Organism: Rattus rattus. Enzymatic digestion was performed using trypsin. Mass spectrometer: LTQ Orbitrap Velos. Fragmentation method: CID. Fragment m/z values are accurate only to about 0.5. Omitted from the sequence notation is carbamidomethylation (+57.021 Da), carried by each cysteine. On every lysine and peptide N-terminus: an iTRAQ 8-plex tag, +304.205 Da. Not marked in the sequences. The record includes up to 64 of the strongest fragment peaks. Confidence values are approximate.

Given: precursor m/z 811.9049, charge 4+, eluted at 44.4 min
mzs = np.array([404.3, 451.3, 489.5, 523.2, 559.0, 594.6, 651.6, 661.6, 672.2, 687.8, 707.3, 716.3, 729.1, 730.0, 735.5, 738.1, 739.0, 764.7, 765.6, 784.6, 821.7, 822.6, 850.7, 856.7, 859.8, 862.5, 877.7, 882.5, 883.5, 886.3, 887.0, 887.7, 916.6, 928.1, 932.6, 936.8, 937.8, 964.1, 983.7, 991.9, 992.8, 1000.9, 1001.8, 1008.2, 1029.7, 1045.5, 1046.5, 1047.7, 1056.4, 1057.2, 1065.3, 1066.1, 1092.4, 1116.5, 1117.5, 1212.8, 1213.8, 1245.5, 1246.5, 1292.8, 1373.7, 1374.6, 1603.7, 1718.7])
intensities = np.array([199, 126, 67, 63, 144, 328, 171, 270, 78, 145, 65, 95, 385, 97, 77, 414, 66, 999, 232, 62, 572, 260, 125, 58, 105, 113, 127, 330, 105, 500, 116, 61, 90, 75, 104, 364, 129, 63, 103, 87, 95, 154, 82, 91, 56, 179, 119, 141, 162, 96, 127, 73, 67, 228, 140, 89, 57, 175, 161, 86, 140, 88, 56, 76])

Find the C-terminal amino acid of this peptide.
Lysine (K).

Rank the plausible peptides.
VTDDM(ox)YAEQTENPENPLRCPIK
Confidence: 99%
Close rivals: -

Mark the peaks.
764.7 = y10++ | 821.7 = y11++ | 886.3 = y12++ | 738.1 = b10++ | 936.8 = y13++ | 882.5 = b5 | 594.6 = y7++ | 661.6 = y3 | 1116.5 = b7 | 404.3 = b1 | 1045.5 = b6 | 1245.5 = b8 | 651.6 = y8++ | 1246.5 = b8 13C | 1000.9 = y14++ | 559.0 = b7++ | 1373.7 = b9 | 1117.5 = b7 13C | 1065.3 = y15++ | 451.3 = y1 | 850.7 = b12-H2O++ | 1046.5 = b6 13C | 859.8 = b12++ | 883.5 = b5 13C | 1212.8 = b18++ | 1374.6 = b9 13C | 1292.8 = b19++ | 735.5 = b4 | 489.5 = y5++ | 1029.7 = b15++ | 1603.7 = b11

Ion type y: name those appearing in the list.
y1, y3, y5, y7, y8, y10, y11, y12, y13, y14 and y15.

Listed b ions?
b1, b4, b5, b6, b7, b8, b9, b10, b11, b12, b15, b18 and b19.

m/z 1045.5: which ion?
The annotation at m/z 1045.5 is b6, which stands for the first 6 residues (VTDDMY), charge 1+.